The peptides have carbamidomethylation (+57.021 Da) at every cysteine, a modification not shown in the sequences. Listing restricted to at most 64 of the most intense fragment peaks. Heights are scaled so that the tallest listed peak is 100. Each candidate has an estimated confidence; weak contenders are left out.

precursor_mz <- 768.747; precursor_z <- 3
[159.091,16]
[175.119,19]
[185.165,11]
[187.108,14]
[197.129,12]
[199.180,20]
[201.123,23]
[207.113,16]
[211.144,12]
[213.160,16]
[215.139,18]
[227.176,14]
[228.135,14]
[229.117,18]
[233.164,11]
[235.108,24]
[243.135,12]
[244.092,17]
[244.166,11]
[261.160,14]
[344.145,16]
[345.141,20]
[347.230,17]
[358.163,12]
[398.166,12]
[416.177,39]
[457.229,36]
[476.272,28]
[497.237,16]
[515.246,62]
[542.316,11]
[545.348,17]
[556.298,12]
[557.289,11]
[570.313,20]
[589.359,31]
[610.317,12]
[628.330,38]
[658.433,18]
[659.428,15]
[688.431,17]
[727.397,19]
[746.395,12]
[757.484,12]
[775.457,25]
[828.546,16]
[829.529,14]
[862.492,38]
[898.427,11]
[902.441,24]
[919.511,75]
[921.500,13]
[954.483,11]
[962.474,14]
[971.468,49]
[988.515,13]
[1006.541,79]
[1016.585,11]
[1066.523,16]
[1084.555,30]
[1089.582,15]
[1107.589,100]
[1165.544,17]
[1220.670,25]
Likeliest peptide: AGDTAVIVEDIITSGSSVIETVK, very strong
PTMs: none
Monoisotopic mass: 2303.2108 Da
Share of listed intensity explained: 69%
Protein match: Uridine 5'-monophosphate synthase (100123466, A0A7M7GGZ4)
Taxon: Nasonia vitripennis
Measured neutral mass: 2303.219 Da
Residues the ladder does not order: A1-D3, E9-D10, S17-V18, T21-K23
Interpreted peaks: 1107.589: y11, 1006.541: y10, 919.511: y9, 515.246: b6, 971.468: b10, 416.177: b5, 628.330: b7, 862.492: y8, 457.229: internal-IVED, 589.359: y5, 1084.555: b11, 476.272: y4, 1220.670: y12, 775.457: y7, 201.123: internal-TV, 345.141: b4, 199.180: internal-II-CO, 727.397: b8, 229.117: internal-VE, 215.139: internal-IT, 244.092: b3, 347.230: y3, 497.237: b6-H2O, 213.160: internal-VI, 344.145: internal-VED, 1089.582: y11-H2O, 227.176: internal-II, 187.108: internal-SV, 358.163: internal-EDI, 398.166: b5-H2O, 243.135: internal-IE, 197.129: internal-IT-H2O, 610.317: b7-H2O, 185.165: internal-VI-CO

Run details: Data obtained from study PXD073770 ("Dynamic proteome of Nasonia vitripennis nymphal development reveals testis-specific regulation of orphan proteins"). The sample is from Nasonia vitripennis. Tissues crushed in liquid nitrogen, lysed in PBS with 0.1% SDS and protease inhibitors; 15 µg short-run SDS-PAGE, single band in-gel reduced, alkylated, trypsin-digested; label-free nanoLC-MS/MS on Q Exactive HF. The enzyme used for digestion was trypsin. Instrument for these spectra: Q Exactive HF.